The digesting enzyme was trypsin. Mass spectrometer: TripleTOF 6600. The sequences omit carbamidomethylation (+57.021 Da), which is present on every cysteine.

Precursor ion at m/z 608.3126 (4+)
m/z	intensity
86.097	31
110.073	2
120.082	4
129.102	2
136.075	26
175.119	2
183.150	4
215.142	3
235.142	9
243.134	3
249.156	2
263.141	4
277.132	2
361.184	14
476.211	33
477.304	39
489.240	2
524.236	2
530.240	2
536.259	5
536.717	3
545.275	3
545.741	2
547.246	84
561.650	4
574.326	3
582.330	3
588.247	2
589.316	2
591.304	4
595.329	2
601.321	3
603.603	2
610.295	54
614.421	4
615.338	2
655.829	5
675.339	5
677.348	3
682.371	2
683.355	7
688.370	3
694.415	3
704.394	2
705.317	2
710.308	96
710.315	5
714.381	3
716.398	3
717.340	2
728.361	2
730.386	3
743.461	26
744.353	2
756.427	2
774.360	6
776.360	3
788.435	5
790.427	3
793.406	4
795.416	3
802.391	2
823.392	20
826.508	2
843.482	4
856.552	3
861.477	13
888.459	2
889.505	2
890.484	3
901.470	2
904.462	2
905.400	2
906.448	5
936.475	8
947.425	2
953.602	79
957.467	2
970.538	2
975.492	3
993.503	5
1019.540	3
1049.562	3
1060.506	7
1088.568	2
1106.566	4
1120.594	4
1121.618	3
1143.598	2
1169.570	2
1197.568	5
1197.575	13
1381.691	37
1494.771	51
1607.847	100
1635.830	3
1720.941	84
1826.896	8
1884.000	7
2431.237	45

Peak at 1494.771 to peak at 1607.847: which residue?
The two peaks differ by 113.076; this matches leucine or isoleucine (L/I), residue mass 113.084.

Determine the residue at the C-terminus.
R, arginine.

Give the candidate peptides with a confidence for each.
IEYDPNRTAHIALLLYADGER
P(correct): 0.99

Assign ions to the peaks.
175.12	y1
361.18	y3
476.21	y4
547.25	y5
710.31	y6
823.39	y7
936.48	y8
1049.56	y9
1120.59	y10
243.13	b2
1060.51	b9
1197.57	b10
655.83	b11²⁺
1381.69	b12
1494.77	b13
1607.85	b14
1720.94	b15
574.33	b15³⁺
1884.00	b16
795.42	b14-H2O²⁺
215.14	a2
1169.57	a10
677.35	int PNRTAH
86.10	L/I immonium
110.07	H immonium
136.08	Y immonium

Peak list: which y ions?
y1, y3, y4, y5, y6, y7, y8, y9 and y10.

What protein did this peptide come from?
Large ribosomal subunit protein uL2 (rplB, Q3K5Z1), residues 82 to 102.

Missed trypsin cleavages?
1 left uncut: after R7.